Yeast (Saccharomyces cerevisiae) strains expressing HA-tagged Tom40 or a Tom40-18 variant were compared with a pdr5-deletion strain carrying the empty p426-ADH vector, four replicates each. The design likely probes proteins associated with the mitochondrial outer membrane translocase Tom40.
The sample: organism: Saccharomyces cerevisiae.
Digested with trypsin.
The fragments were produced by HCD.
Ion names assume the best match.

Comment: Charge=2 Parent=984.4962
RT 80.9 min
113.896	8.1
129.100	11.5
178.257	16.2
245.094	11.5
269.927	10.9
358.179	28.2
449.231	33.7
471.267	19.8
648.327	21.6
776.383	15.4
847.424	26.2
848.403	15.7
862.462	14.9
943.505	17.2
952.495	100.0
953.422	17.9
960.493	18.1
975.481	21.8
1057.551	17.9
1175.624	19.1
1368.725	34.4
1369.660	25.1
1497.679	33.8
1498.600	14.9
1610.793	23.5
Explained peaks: 449.231 y5, 648.327 y7 +AQ, 776.383 y8 +Q, 847.424 y9 +A, 960.493 y10 +L, 1610.793 y16, 862.462 y17^2 +I, 245.094 b2 +M[Oxidation]P, 358.179 b3 +I, 471.267 b4 +I, 129.100 y1-H2O, 952.495 precursor-CH4SO^2, 975.481 precursor-H2O^2
ID: M[Oxidation]PIIEGHDVLAQAQSGTGK (good)
PTMs: oxidation on M1
Formula: C83H138N24O29S
Explained intensity: 60%
Residues the ladder does not order: M1-P2, E5-V9, A13-Q14, S15-K19